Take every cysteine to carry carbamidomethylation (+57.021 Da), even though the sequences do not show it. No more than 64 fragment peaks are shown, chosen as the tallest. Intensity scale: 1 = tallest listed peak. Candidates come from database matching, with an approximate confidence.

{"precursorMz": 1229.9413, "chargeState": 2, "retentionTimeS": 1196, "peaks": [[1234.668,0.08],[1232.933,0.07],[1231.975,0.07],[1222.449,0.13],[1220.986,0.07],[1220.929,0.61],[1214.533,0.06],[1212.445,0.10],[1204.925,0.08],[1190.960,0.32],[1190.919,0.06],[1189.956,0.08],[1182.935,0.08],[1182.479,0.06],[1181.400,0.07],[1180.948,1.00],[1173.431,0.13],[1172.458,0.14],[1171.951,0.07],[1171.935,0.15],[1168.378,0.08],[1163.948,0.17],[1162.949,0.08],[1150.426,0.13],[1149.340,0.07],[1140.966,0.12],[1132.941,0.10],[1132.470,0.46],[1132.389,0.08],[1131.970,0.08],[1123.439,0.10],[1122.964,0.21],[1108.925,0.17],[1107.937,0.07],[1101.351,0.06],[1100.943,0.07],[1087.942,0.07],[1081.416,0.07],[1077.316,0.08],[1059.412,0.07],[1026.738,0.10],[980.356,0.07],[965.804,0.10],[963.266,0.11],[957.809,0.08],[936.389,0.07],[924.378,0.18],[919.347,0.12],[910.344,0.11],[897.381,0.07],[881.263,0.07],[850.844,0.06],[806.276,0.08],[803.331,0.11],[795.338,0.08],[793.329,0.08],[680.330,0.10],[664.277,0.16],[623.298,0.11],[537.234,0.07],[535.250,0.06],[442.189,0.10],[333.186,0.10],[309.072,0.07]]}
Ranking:
1) EDLTSDEEQRS[Phospho]S[Phospho]EEEDSASR (prob. 35%)
2) EDLTS[Phospho]DEEQRSS[Phospho]EEEDSASR (prob. 15%)
3) EDLTS[Phospho]DEEQRS[Phospho]SEEEDSASR (prob. 15%)
4) EDLT[Phospho]SDEEQRSS[Phospho]EEEDSASR (prob. 5%)
Precursor neutral mass: 2457.868 Da
Annotation for the first candidate:
  333.19 y3
  793.33 y7
  919.35 b8
  1180.95 p-H3PO4²⁺
  1220.93 p-H2O²⁺

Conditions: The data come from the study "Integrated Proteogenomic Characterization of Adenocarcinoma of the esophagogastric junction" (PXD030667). Derived from Homo sapiens. Digestion protease: trypsin. MS used: autoflex.